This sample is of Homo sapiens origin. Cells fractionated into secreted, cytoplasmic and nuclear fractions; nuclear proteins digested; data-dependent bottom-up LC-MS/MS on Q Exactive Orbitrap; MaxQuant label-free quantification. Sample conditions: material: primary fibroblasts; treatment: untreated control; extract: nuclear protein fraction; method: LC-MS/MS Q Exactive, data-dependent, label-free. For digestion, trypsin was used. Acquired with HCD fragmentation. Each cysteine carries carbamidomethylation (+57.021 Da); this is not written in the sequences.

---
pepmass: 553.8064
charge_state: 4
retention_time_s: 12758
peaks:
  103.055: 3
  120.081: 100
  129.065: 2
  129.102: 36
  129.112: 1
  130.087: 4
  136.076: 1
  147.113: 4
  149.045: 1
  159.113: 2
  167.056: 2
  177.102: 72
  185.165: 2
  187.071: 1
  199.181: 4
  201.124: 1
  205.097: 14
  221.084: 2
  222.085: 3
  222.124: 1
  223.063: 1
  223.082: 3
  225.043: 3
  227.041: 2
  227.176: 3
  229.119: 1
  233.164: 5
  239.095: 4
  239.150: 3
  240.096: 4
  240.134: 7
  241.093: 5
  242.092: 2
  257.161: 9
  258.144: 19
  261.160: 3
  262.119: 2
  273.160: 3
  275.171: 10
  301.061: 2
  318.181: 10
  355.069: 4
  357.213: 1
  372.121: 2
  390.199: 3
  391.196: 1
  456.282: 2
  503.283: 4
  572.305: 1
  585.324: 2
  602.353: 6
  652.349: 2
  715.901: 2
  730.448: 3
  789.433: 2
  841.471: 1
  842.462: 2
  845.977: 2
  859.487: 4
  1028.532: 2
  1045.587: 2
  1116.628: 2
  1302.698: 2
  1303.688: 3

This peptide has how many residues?
Residues: 20.

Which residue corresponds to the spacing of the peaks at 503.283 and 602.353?
The peaks are 99.070 apart, matching valine (V) with residue mass 99.068.

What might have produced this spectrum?
1. GFGFILFKDAASVEKVLDQK: 99%

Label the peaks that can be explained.
imm(F) = 120.081; y1-H2O = 129.102; y1-NH3 = 130.087; y1 = 147.113; a2 = 177.102; int(DA) = 187.071; int(IL-CO) = 199.181; int(VE-CO) = 201.124; b2 = 205.097; int(IL) = 227.176; int(VE) = 229.119; int(FI-CO) = 233.164; y2-H2O = 257.161; y2-NH3 = 258.144; int(FI) = 261.160; b3 = 262.119; y2 = 275.171; int(GFI) = 318.181; y6-NH3 2+ = 357.213; y3 = 390.199; int(FKD) = 391.196; int(VEKV) = 456.282; y4 = 503.283; y5-NH3 = 585.324; y5 = 602.353; y13 2+ = 715.901; y6 = 730.448; y14 2+ = 789.433; y7-H2O = 841.471; y7-NH3 = 842.462; y15 2+ = 845.977; y7 = 859.487; y9 = 1045.587; y10 = 1116.628; y12 = 1302.698

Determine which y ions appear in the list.
y1, y2, y3, y4, y5, y6, y7, y9, y10, y12, y13, y14 and y15.